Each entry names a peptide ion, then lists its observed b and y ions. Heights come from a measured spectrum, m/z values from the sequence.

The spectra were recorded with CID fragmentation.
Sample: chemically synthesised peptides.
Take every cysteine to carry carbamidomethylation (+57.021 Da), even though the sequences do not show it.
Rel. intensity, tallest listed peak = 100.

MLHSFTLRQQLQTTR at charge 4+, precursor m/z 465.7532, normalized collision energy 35
138.587	1 y2++
175.119	1 y1
189.111	1 y3++
191.599	1 b3++
235.115	1 b4++
245.132	1 b2
253.140	2 y4++
276.167	3 y2
308.649	1 b5++
309.682	3 y5++
329.513	1 b8+++
344.197	1 y8+++
359.173	2 b6++
373.711	1 y6++
377.214	32 y3
381.891	2 y9+++
382.191	2 b3
414.885	22 b10+++
437.741	13 y7++
452.580	37 b11+++
469.223	1 b4
493.766	2 b8++
495.266	22 b12+++
505.273	35 y4
515.791	3 y8++
528.949	4 b13+++
539.294	4 y13+++
557.795	2 b9++
572.333	5 y9++
576.988	15 y14+++
616.291	1 b5
618.357	1 y5
621.824	100 b10++
622.857	22 y10++
678.366	21 b11++
696.391	1 y11++
717.339	1 b6
739.907	1 y12++
742.396	2 b12++
746.416	1 y6
792.919	1 b13++
808.437	1 y13++
830.423	1 b7
843.443	1 b14++
874.474	1 y7
986.524	1 b8
1114.583	1 b9

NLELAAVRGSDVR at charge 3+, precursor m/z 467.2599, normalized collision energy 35
175.119	1 y1
195.111	1 y3++
228.134	24 b2
267.138	1 y5++
274.187	35 y2
345.188	2 y6++
357.177	9 b3
389.214	1 y3
394.722	4 y7++
430.241	10 y8++
434.256	4 b8++
462.767	1 b9++
465.759	1 y9++
470.261	1 b4
476.246	1 y4
506.283	1 b10++
522.301	31 y10++
533.268	2 y5
541.298	3 b5
563.796	9 b11++
586.823	100 y11++
612.335	1 b6
613.330	1 b12++
643.365	7 y12++
689.369	1 y6
711.404	1 b7
788.437	1 y7
859.474	1 y8
867.505	1 b8

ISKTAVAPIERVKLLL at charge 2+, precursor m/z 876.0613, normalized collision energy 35
245.186	1 y2
329.218	3 b3
358.270	1 y3
430.266	4 b4
441.276	1 b9++
486.365	4 y4
492.334	1 y8++
501.303	6 b5
576.379	1 y10++
585.433	2 y5
600.372	17 b6
633.382	3 b12++
661.432	2 y12++
671.409	27 b7
697.430	24 b13++
711.956	5 y13++
741.535	8 y6
753.972	73 b14++
768.461	2 b8
776.003	9 y14++
810.514	100 b15++
819.519	11 y15++
870.577	1 y7
881.545	1 b9
983.661	3 y8
1010.588	4 b10
1080.714	100 y9
1151.751	70 y10
1166.689	2 b11
1250.819	24 y11
1265.758	7 b12
1321.857	16 y12
1393.853	3 b13
1422.904	11 y13
1506.937	1 b14
1550.999	1 y14
1620.021	1 b15
1638.031	1 y15

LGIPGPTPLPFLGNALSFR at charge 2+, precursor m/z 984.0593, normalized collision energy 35
322.187	1 y2
381.250	1 b4
409.219	1 y3
438.271	1 b5
522.303	1 y4
535.324	1 b6
561.309	1 y10++
593.341	1 y5
636.372	1 b7
666.377	1 y12++
707.383	1 y6
716.901	1 y13++
733.424	1 b8
764.405	1 y7
765.427	2 y14++
793.938	1 y15++
842.464	100 y16++
846.508	2 b9
877.489	1 y8
899.007	4 y17++
927.517	1 y18++
943.561	1 b10
1024.557	1 y9
1090.630	1 b11
1121.610	5 y10
1203.714	1 b12
1234.694	1 y11
1260.735	1 b13
1331.747	6 y12
1374.778	1 b14
1432.795	1 y13
1445.815	1 b15
1529.848	1 y14
1558.899	1 b16
1586.869	1 y15
1645.931	1 b17
1683.922	1 y16
1793.000	1 b18

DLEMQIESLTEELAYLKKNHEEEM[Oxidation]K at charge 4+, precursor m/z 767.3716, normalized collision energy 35
212.099	1 y3++
229.118	4 b2
273.450	1 y6+++
294.148	1 y2
341.142	1 y5++
354.162	1 y8+++
358.161	9 b3
409.671	1 y6++
423.191	1 y3
434.555	1 y10+++
466.693	1 y7++
488.910	3 y11+++
489.201	3 b4
512.589	1 y12+++
530.740	1 y8++
550.284	1 y13+++
552.233	1 y4
593.298	1 y14+++
594.788	1 y9++
617.260	3 b5
636.312	2 y15+++
651.330	1 y10++
681.276	1 y5
707.689	4 y17+++
712.370	1 b18+++
730.344	6 b6
732.861	2 y11++
750.384	2 b19+++
768.380	1 y12++
796.070	1 b20+++
817.409	38 y20+++
818.335	34 y6
824.922	1 y13++
859.387	2 b7
889.443	2 y14++
903.775	94 y22+++
932.378	1 y7
946.789	100 y23+++
953.964	2 y15++
974.125	1 b24+++
984.484	1 y24+++
1004.488	4 y16++
1059.503	1 b9
1061.030	1 y17++
1104.546	6 y18++
1160.550	1 b10
1169.068	7 y19++
1188.568	1 y9
1193.602	1 b20++
1225.610	7 y20++
1289.593	1 b11
1289.639	1 y21++
1301.652	1 y10
1322.644	1 b22++
1355.159	1 y22++
1418.635	1 b12
1419.680	1 y23++
1906.922	1 y15

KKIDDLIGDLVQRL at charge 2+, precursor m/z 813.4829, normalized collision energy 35
257.197	5 b2
288.203	3 y2
370.281	8 b3
416.262	10 y3
442.266	1 b8++
457.277	3 y8++
485.308	25 b4
515.330	15 y4
556.322	1 b10++
571.332	1 y10++
600.335	33 b5
605.856	1 b11++
628.414	77 y5
669.885	4 b12++
685.388	3 y12++
713.419	26 b6
743.441	15 y6
747.936	73 b13++
749.435	100 y13++
800.462	85 y7
826.503	33 b7
883.525	9 b8
913.547	55 y8
998.552	47 b9
1026.631	70 y9
1111.636	10 b10
1141.658	63 y10
1210.704	13 b11
1256.684	37 y11
1338.763	6 b12
1369.769	44 y12
1494.864	1 b13
1497.864	3 y13

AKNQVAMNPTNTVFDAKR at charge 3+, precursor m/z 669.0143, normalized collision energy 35
200.139	2 b2
245.143	1 y4++
271.158	1 b5++
303.214	1 y2
306.677	1 b6++
314.182	2 b3
318.677	2 y5++
368.211	3 y6++
372.197	1 b7++
374.251	8 y3
418.735	2 y7++
429.219	1 b8++
442.241	2 b4
475.756	4 y8++
489.278	8 y4
526.280	2 y9++
528.269	4 b10++
541.309	11 b5
585.290	3 b11++
612.346	9 b6
631.828	9 y11++
636.346	46 y5
685.348	4 b13++
697.348	8 y12++
732.867	41 y13++
735.415	21 y6
743.387	10 b7
758.882	2 b14++
782.401	17 y14++
816.396	3 b15++
836.462	16 y7
846.430	22 y15++
851.914	1 b16++
857.430	17 b8
903.452	100 y16++
915.962	1 b17++
950.505	23 y8
954.483	1 b9
967.499	1 y17++
1051.553	3 y9
1055.530	3 b10
1148.606	8 y10
1169.573	1 b11
1262.649	2 y11
1270.621	1 b12
1369.689	1 b13
1393.689	1 y12
1464.726	1 y13
1516.758	1 b14
1563.795	1 y14
1631.785	1 b15
1702.822	1 b16

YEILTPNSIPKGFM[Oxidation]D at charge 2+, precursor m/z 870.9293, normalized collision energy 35
281.080	1 y2
293.113	8 b2
406.197	10 b3
412.205	1 y7++
428.149	1 y3
455.721	1 y8++
485.170	1 y4
512.742	1 y9++
519.281	5 b4
561.268	5 y10++
611.792	4 y11++
613.265	1 y5
620.329	15 b5
657.359	1 b12++
668.334	2 y12++
710.318	54 y6
717.382	1 b6
724.876	13 y13++
730.893	1 b13++
789.398	1 y14++
804.411	5 b14++
823.402	5 y7
831.425	2 b7
910.434	4 y8
918.457	3 b8
1024.477	1 y9
1031.541	18 b9
1121.530	100 y10
1128.594	1 b10
1222.577	29 y11
1256.688	1 b11
1313.710	1 b12
1335.661	10 y12
1448.745	2 y13
1460.778	4 b13
1577.788	1 y14

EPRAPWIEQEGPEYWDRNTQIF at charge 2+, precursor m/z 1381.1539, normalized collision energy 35
622.320	1 y5
760.362	1 b13++
763.357	1 y12++
778.421	19 y6
850.457	2 b7
893.448	1 y7
956.429	1 y15++
979.500	2 b8
1070.498	1 b17++
1079.527	1 y8
1106.011	1 y17++
1107.558	3 b9
1127.519	1 b18++
1154.537	1 y18++
1178.043	1 b19++
1236.601	3 b10
1242.072	1 b20++
1242.590	6 y9
1268.106	10 y20++
1293.622	1 b11
1298.614	4 b21++
1316.633	100 y21++
1390.675	1 b12
1468.686	1 y11
1519.718	2 b13
1525.707	10 y12
1654.750	1 y13
1682.781	1 b14
1782.808	2 y14
1868.860	1 b15
1911.851	1 y15
1983.887	4 b16

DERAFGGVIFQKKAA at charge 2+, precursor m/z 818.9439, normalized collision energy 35
245.077	1 b2
289.187	6 y3
367.167	1 b7++
401.178	3 b3
403.250	2 y7++
417.282	5 y4
472.215	3 b4
473.243	3 b9++
481.295	1 y9++
545.341	2 y5
546.777	2 b10++
583.340	3 y11++
610.807	4 b11++
619.283	5 b5
674.854	5 b12++
676.305	7 b6
692.409	8 y6
696.909	14 y13++
733.326	7 b7
738.902	61 b13++
761.430	96 y14++
774.420	100 b14++
805.493	4 y7
832.395	10 b8
904.561	2 y8
945.479	26 b9
961.583	7 y9
1018.604	3 y10
1092.547	15 b10
1165.673	1 y11
1220.606	23 b11
1236.710	1 y12
1348.701	25 b12
1392.811	1 y13
1476.796	1 b13

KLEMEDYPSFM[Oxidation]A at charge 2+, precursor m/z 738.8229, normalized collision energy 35
237.090	8 y2
242.186	1 b2
371.229	2 b3
384.159	7 y3
455.205	1 b7++
471.191	2 y4
502.269	6 b4
547.247	1 b9++
568.244	99 y5
620.781	5 b10++
631.312	11 b5
694.299	85 b11++
731.307	14 y6
746.339	10 b6
846.334	6 y7
909.402	100 b7
975.376	4 y8
1006.455	5 b8
1093.487	10 b9
1106.417	3 y9
1235.459	2 y10
1240.555	28 b10
1348.544	1 y11
1387.591	1 b11

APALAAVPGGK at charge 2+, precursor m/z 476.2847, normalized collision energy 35
147.113	1 y1
169.097	12 b2
204.134	1 y2
229.142	1 y5++
240.134	16 b3
261.156	1 y3
300.179	1 y7++
353.218	42 b4
356.721	1 y8++
358.208	37 y4
392.240	3 y9++
424.255	38 b5
440.766	62 y10++
457.277	21 y5
495.293	15 b6
528.314	60 y6
594.361	23 b7
599.351	100 y7
691.414	1 b8
712.435	33 y8
748.435	1 b9
783.472	38 y9
805.457	1 b10
880.525	1 y10